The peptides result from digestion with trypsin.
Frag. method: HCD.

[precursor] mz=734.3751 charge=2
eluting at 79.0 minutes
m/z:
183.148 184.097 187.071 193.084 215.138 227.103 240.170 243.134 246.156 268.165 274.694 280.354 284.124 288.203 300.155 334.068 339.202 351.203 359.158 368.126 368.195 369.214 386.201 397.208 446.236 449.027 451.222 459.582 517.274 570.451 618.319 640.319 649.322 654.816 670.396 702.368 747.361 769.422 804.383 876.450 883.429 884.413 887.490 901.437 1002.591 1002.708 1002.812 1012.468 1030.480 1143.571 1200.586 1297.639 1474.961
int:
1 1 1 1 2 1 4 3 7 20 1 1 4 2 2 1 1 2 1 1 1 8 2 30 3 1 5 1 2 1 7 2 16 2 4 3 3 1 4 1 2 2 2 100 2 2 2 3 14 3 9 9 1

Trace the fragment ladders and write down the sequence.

The precursor's neutral mass is 1466.736 Da, given m/z 734.3751 and charge 2+.

Reading from the C-terminal end, the y series starts at water plus a proton (19.018):
y2 246.156: +227.138 = a mass that would fit A + R, or L/I + N, or Q + V
y4 446.236: +200.080 = a mass that would fit A + E, or C + P
y5 517.274: +71.038 = A
y6 618.319: +101.045 = T
y7 747.361: +129.042 = E
y8 804.383: +57.022 = G
y9 901.437: +97.054 = P
y10 1030.480: +129.043 = E
y11 1143.571: +113.091 = L/I
y12 1200.586: +57.015 = G
y13 1297.639: +97.053 = P
Final y -> MH+: 170.10 = a mass that would fit A + V, or G + L/I

Combined: <170.10>PGLEPGETA<200.080><227.138>. These steps give only the mass of each gap. Mass does not tell L from I, so L stands for either.

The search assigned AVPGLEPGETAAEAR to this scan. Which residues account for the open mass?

170.10 Da is AV, whose residues add up to 170.106.
200.080 Da is AE, whose residues add up to 200.080.
227.138 Da is AR, whose residues add up to 227.138.
The peptide's calculated mass is 1466.737 Da.

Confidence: 99%
Annotation:
m/z 901.44: y9+
m/z 397.21: int PGLE
m/z 268.17: b3+
m/z 649.32: y13++
m/z 1030.48: y10+
m/z 1200.59: y12+
m/z 1297.64: y13+
m/z 618.32: y6+
m/z 246.16: y2+
m/z 451.22: y9++
m/z 240.17: a3+
m/z 804.38: y8+
m/z 284.12: int EPG
m/z 1012.47: y10-H2O+
m/z 1143.57: y11+
m/z 747.36: y7+
m/z 243.13: int LE
m/z 446.24: y4+
m/z 884.41: y9-NH3+
m/z 517.27: y5+
m/z 300.16: int GLE
m/z 883.43: y9-H2O+
m/z 215.14: int LE-CO
m/z 640.32: y13-H2O++
m/z 227.10: int EP
m/z 187.07: int GE
m/z 359.16: int GETA